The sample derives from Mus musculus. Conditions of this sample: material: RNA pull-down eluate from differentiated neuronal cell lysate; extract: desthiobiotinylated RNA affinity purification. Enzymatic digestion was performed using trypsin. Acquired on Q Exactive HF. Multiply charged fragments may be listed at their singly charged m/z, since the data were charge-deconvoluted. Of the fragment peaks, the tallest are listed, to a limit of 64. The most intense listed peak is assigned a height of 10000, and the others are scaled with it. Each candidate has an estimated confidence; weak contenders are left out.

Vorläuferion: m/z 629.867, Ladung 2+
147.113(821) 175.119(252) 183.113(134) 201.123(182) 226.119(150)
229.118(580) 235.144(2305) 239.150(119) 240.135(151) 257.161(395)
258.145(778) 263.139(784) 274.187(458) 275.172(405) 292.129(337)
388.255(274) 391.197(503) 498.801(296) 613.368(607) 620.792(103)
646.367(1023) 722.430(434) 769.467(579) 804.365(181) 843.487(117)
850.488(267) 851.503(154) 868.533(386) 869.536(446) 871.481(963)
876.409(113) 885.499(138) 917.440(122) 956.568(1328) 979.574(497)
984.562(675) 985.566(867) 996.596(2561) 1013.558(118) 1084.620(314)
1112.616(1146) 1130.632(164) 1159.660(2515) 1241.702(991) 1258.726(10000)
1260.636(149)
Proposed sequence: VYQVRPQLQK [confident]
PTMs: none
Molecular formula: C57H95N17O15
Calculated mass: 1257.7194 Da
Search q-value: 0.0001
Protein match: E3 ubiquitin/ISG15 ligase TRIM25 (Trim25, Q61510)
Residues: 56-65
Order not shown by the fragments: P6-Q7
Assignments:
147.113(821) [y1] 175.119(252) [n/a] 183.113(134) [n/a] 201.123(182) [n/a] 226.119(150) [internal PQ]
229.118(580) [n/a] 235.144(2305) [a2] 239.150(119) [n/a] 240.135(151) [n/a] 257.161(395) [y2-18]
258.145(778) [y2-17] 263.139(784) [b2] 274.187(458) [n/a] 275.172(405) [y2] 292.129(337) [internal YQ]
388.255(274) [y3] 391.197(503) [b3] 498.801(296) [y8^2+] 613.368(607) [y5] 620.792(103) [n/a]
646.367(1023) [b5] 722.430(434) [n/a] 769.467(579) [y6] 804.365(181) [n/a] 843.487(117) [a7]
850.488(267) [n/a] 851.503(154) [y7-17] 868.533(386) [y7] 869.536(446) [n/a] 871.481(963) [b7]
876.409(113) [n/a] 885.499(138) [n/a] 917.440(122) [n/a] 956.568(1328) [a8] 979.574(497) [y8-17]
984.562(675) [b8] 985.566(867) [n/a] 996.596(2561) [y8] 1013.558(118) [n/a] 1084.620(314) [a9]
1112.616(1146) [b9] 1130.632(164) [n/a] 1159.660(2515) [y9] 1241.702(991) [n/a] 1258.726(10000) [parent]
1260.636(149) [n/a]